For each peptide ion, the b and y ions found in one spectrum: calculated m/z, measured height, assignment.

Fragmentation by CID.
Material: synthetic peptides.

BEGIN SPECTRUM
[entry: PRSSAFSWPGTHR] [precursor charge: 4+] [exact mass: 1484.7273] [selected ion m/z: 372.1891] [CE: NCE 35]
127.584 (16) b2²⁺
138.413 (7) y3³⁺
157.421 (76) y4³⁺
171.100 (52) b3²⁺
175.119 (153) y1
207.116 (50) y3²⁺
214.616 (54) b4²⁺
250.135 (280) b5²⁺
254.161 (62) b2
280.809 (139) y7³⁺
284.154 (999) y5²⁺
312.178 (134) y2
323.669 (799) b6²⁺
329.831 (887) y8³⁺
341.193 (85) b3
353.510 (137) y9³⁺
377.193 (169) y6²⁺
382.521 (17) y10³⁺
411.532 (196) y11³⁺
413.226 (141) y3
420.709 (695) y7²⁺
428.225 (119) b4
437.879 (191) b12³⁺
460.225 (335) b8²⁺
463.565 (74) y12³⁺
470.247 (278) y4
494.243 (564) y8²⁺
499.262 (624) b5
508.751 (130) b9²⁺
529.762 (46) y9²⁺
537.262 (39) b10²⁺
567.300 (463) y5
573.278 (44) y10²⁺
646.331 (122) b6
656.315 (4) b12²⁺
694.845 (1) y12²⁺
733.363 (67) b7
753.379 (7) y6
840.411 (5) y7
919.442 (5) b8
END SPECTRUM

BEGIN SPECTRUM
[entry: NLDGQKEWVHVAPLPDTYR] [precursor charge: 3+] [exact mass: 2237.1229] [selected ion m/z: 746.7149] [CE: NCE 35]
228.134 (37) b2
326.158 (30) y5²⁺
338.182 (6) y2
343.161 (20) b3
382.701 (10) y6²⁺
393.193 (11) b7²⁺
400.183 (11) b4
431.227 (10) y7²⁺
439.230 (114) y3
466.745 (15) y8²⁺
486.233 (9) b8²⁺
516.280 (30) y9²⁺
528.241 (33) b5
554.257 (18) y4
584.809 (62) y10²⁺
604.296 (477) b10²⁺
634.343 (26) y11²⁺
651.310 (160) y5
653.831 (365) b11²⁺
689.349 (698) b12²⁺
727.383 (137) y12²⁺
737.875 (205) b13²⁺
764.394 (31) y6
785.379 (76) b7
794.418 (90) b14²⁺
855.952 (35) y14²⁺
861.446 (999) y7
900.457 (69) b16²⁺
919.981 (34) y15²⁺
932.484 (749) y8
948.492 (219) y16²⁺
971.458 (28) b8
1031.552 (185) y9
1032.513 (108) b18²⁺
1062.547 (23) y18²⁺
1070.526 (157) b9
1168.611 (28) y10
1207.585 (22) b10
1267.679 (17) y11
1306.654 (6) b11
1377.691 (17) b12
END SPECTRUM

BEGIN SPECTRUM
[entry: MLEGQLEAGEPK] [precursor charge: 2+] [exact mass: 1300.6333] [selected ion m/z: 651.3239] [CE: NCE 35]
244.166 (355) y2
245.132 (265) b2
372.200 (2) y7²⁺
373.208 (103) y3
374.174 (212) b3
430.230 (218) y4
431.196 (52) b4
436.230 (8) y8²⁺
464.740 (2) y9²⁺
501.267 (393) y5
529.262 (238) y10²⁺
559.254 (137) b5
585.804 (176) y11²⁺
630.309 (448) y6
672.339 (133) b6
743.393 (469) y7
801.381 (153) b7
871.452 (130) y8
872.418 (150) b8
928.473 (775) y9
929.440 (362) b9
1057.516 (999) y10
1058.482 (942) b10
1155.535 (11) b11
1170.600 (64) y11
END SPECTRUM

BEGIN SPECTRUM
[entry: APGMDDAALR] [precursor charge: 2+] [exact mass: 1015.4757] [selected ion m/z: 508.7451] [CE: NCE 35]
169.097 (24) b2
175.119 (15) y1
226.119 (28) b3
273.156 (1) y5²⁺
288.203 (17) y2
357.159 (37) b4
359.240 (22) y3
396.189 (7) y7²⁺
424.700 (9) y8²⁺
430.277 (77) y4
472.186 (38) b5
473.227 (999) y9²⁺
545.304 (73) y5
587.213 (35) b6
658.250 (8) b7
660.331 (191) y6
729.287 (8) b8
791.372 (43) y7
842.371 (13) b9
848.393 (255) y8
945.446 (9) y9
END SPECTRUM

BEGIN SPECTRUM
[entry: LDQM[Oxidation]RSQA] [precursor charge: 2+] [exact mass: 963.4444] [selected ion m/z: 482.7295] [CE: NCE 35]
218.114 (41) y2
229.118 (98) b2
231.127 (3) y4²⁺
305.146 (34) y3
357.177 (56) b3
368.674 (488) y6²⁺
374.176 (101) b6²⁺
426.187 (140) y7²⁺
438.206 (999) b7²⁺
461.247 (164) y4
504.212 (52) b4
608.282 (126) y5
660.313 (110) b5
736.341 (150) y6
747.345 (131) b6
851.368 (71) y7
875.404 (6) b7
END SPECTRUM

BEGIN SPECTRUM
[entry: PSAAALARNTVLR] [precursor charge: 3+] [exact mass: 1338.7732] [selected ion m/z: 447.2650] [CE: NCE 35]
144.605 (1) y2²⁺
175.119 (13) y1
185.092 (56) b2
244.663 (1) y4²⁺
256.129 (23) b3
288.203 (5) y2
301.685 (1) y5²⁺
327.166 (19) b4
369.716 (13) b8²⁺
387.271 (5) y3
398.203 (14) b5
415.254 (39) y7²⁺
426.738 (9) b9²⁺
471.796 (42) y8²⁺
477.262 (8) b10²⁺
488.319 (4) y4
507.314 (94) y9²⁺
511.287 (6) b6
542.833 (153) y10²⁺
578.352 (481) y11²⁺
582.325 (2) b7
583.338 (5) b12²⁺
602.362 (12) y5
621.867 (999) y12²⁺
738.426 (1) b8
758.463 (1) y6
829.500 (1) y7
852.469 (1) b9
953.516 (1) b10
1052.585 (1) b11
END SPECTRUM

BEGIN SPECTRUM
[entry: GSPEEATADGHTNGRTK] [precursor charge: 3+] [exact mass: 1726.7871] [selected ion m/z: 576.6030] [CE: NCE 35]
231.145 (1) y4²⁺
242.114 (1) b3
248.160 (1) y2
288.167 (1) y5²⁺
338.690 (1) y6²⁺
371.156 (3) b4
404.262 (1) y3
407.220 (2) y7²⁺
435.731 (19) y8²⁺
461.283 (7) y4
500.199 (10) b5
526.718 (3) b11²⁺
528.763 (999) y10²⁺
577.241 (1) b12²⁺
579.286 (1) y11²⁺
662.774 (2) b14²⁺
672.284 (3) b7
676.374 (3) y6
679.326 (36) y13²⁺
740.824 (4) b15²⁺
743.848 (29) y14²⁺
791.348 (4) b16²⁺
792.374 (60) y15²⁺
813.433 (1) y7
835.890 (1) y16²⁺
858.348 (2) b9
870.454 (2) y8
915.369 (1) b10
1153.476 (1) b12
END SPECTRUM

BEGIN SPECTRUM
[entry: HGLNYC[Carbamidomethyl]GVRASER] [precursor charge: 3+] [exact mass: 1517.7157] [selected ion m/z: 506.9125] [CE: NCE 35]
175.119 (46) y1
195.088 (52) b2
196.100 (7) y3²⁺
231.619 (3) y4²⁺
293.143 (7) b5²⁺
304.162 (18) y2
308.172 (16) b3
359.204 (6) y6²⁺
373.158 (4) b6²⁺
387.714 (10) y7²⁺
391.194 (14) y3
401.669 (11) b7²⁺
422.215 (35) b4
451.203 (8) b8²⁺
462.231 (38) y4
467.730 (19) y8²⁺
529.253 (13) b9²⁺
549.261 (37) y9²⁺
564.772 (10) b10²⁺
585.278 (30) b5
606.283 (171) y10²⁺
608.288 (21) b11²⁺
618.332 (24) y5
662.825 (317) y11²⁺
672.809 (195) b12²⁺
691.336 (999) y12²⁺
717.400 (5) y6
745.309 (7) b6
774.422 (4) y7
802.330 (14) b7
901.398 (5) b8
934.452 (1) y8
1057.500 (1) b9
1097.516 (1) y9
END SPECTRUM

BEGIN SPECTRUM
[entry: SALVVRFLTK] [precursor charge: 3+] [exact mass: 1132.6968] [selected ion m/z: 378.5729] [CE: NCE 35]
147.113 (15) y1
159.076 (78) b2
181.126 (2) y3²⁺
248.160 (11) y2
272.160 (28) b3
313.703 (18) b6²⁺
332.711 (72) y5²⁺
361.245 (149) y3
371.229 (15) b4
387.237 (6) b7²⁺
431.779 (134) y7²⁺
470.297 (1) b5
488.321 (999) y8²⁺
494.303 (7) b9²⁺
508.313 (7) y4
523.840 (64) y9²⁺
626.398 (4) b6
773.467 (1) b7
END SPECTRUM

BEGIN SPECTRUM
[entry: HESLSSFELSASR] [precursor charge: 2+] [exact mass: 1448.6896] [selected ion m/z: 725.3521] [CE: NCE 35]
262.151 (14) y2
267.109 (211) b2
331.677 (2) y6²⁺
333.188 (19) y3
354.141 (43) b3
394.682 (2) b7²⁺
405.211 (3) y7²⁺
420.220 (67) y4
448.727 (3) y8²⁺
459.204 (3) b8²⁺
467.225 (66) b4
492.243 (28) y9²⁺
515.746 (4) b9²⁺
533.304 (134) y5
548.785 (9) y10²⁺
554.257 (60) b5
559.262 (3) b10²⁺
592.301 (7) y11²⁺
594.780 (18) b11²⁺
638.296 (79) b12²⁺
641.289 (65) b6
656.823 (18) y12²⁺
662.347 (134) y6
788.357 (30) b7
809.415 (193) y7
896.447 (214) y8
917.400 (75) b8
983.479 (367) y9
1030.484 (63) b9
1096.563 (173) y10
1117.516 (21) b10
1183.595 (999) y11
1188.553 (22) b11
1275.585 (22) b12
1312.638 (228) y12
END SPECTRUM

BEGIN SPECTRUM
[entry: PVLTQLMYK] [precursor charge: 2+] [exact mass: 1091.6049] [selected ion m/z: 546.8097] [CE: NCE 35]
197.128 (192) b2
310.176 (142) y2
310.213 (142) b3
392.207 (3) y6²⁺
411.260 (29) b4
441.217 (62) y3
448.749 (7) y7²⁺
539.319 (28) b5
554.301 (30) y4
652.403 (50) b6
682.359 (67) y5
783.407 (390) y6
783.443 (390) b7
896.491 (999) y7
946.507 (63) b8
995.559 (76) y8
END SPECTRUM

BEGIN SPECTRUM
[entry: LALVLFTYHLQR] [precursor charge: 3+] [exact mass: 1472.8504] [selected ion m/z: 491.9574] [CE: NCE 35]
152.092 (1) y2²⁺
175.119 (2) y1
185.128 (144) b2
277.164 (5) y4²⁺
298.213 (76) b3
303.178 (5) y2
358.696 (14) y5²⁺
397.281 (74) b4
409.219 (25) y6²⁺
416.262 (7) y3
482.754 (182) y7²⁺
510.365 (34) b5
529.805 (2) b9²⁺
539.296 (592) y8²⁺
553.320 (7) y4
586.347 (1) b10²⁺
588.830 (471) y9²⁺
645.372 (999) y10²⁺
657.433 (10) b6
680.890 (214) y11²⁺
716.384 (6) y5
758.481 (4) b7
817.432 (7) y6
921.544 (1) b8
964.500 (3) y7
1058.603 (1) b9
1077.584 (1) y8
1176.652 (1) y9
END SPECTRUM